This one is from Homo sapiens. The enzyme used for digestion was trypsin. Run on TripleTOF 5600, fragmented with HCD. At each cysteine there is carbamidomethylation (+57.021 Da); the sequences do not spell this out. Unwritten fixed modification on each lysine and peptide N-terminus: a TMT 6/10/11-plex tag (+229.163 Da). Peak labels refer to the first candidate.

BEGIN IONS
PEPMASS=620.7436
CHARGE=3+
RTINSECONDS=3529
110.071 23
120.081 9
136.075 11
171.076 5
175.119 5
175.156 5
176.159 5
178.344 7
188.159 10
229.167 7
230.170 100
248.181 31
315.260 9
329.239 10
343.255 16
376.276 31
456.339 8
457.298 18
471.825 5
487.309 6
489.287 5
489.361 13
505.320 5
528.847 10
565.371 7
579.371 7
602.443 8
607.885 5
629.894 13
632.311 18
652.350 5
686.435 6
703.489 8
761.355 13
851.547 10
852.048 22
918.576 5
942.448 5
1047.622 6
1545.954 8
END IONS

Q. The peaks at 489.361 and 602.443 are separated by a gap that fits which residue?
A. Spacing 113.082 -> leucine or isoleucine (L/I), residue mass 113.084.

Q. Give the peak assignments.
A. 376.28: y1+; 489.36: y2+; 602.44: y3+; 703.49: y4+; 918.58: y6+; 1047.62: y7+; 343.26: b1+; 456.34: b2+; 471.83: b4++; 528.85: b5++; 579.37: b6++; 629.89: b7++; 686.44: b8++; 315.26: a1+; 230.17: tag ion

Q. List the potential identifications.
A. LLKENTTLLK, confident, 99%

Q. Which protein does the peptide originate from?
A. Leiomodin-1 (LMOD1, P29536), residues 440 to 449.

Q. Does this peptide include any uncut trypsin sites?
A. 1, on the C-terminal side of K3.